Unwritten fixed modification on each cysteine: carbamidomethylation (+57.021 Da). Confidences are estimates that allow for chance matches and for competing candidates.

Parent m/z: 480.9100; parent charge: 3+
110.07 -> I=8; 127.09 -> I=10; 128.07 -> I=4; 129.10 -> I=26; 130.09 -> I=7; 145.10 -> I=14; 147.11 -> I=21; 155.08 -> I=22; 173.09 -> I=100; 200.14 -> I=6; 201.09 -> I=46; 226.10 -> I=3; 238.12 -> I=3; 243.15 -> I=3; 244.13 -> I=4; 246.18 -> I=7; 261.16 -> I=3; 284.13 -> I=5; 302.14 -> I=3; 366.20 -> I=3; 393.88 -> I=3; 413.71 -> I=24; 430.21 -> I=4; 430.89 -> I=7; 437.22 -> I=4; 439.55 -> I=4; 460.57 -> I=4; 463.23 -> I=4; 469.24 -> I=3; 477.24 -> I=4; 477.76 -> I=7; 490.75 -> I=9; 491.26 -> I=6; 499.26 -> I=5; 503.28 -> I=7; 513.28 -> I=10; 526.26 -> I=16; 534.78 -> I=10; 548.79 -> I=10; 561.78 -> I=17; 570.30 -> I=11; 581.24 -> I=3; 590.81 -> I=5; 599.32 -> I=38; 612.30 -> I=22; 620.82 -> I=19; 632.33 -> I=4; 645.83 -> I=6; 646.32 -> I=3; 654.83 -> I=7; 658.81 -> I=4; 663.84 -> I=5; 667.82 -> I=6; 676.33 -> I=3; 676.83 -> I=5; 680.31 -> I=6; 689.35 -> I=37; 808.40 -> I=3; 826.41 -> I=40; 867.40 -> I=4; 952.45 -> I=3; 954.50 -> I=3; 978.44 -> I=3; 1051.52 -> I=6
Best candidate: AETAAK[+43.0058]HGEEQVK
Reliability: fairly high
Modified residues: carbamylation on K6
Chemical formula: C59H97N19O23
Calculated monoisotopic mass: 1439.7005 Da
Mass error: +5.3 ppm
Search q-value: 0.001
Observed mass: 1439.708 Da
Residues the ladder does not order: A1-E2, E10-Q11
Peak annotations:
110.07: immonium H
129.10: y1-H2O
130.09: y1-NH3
147.11: y1
173.09: a2
201.09: b2
243.15: internal AK[+43.0058]
244.13: internal TAA
246.18: y2
284.13: b3-H2O
302.14: b3
413.71: y7^2+
437.22: internal AK[+43.0058]HG
490.75: y8-NH3^2+
499.26: y8^2+
503.28: y4
526.26: y9-NH3^2+
534.78: y9^2+
561.78: y10-NH3^2+
570.30: y10^2+
612.30: y11-NH3^2+
620.82: y11^2+
632.33: y5
676.33: y12-H2O^2+
676.83: y12-NH3^2+
689.35: y6
808.40: y7-H2O
826.41: y7
1051.52: y9-NH3

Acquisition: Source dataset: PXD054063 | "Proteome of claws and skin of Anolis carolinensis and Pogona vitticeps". Species in the dataset: Anolis carolinensis and Pogona vitticeps. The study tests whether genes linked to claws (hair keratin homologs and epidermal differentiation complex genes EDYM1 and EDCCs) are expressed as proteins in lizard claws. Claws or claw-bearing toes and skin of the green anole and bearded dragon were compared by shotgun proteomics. Sample details: material: back skin. Proteins were digested with trypsin. Note that the data were acquired on Orbitrap Exploris 480 with HCD fragmentation.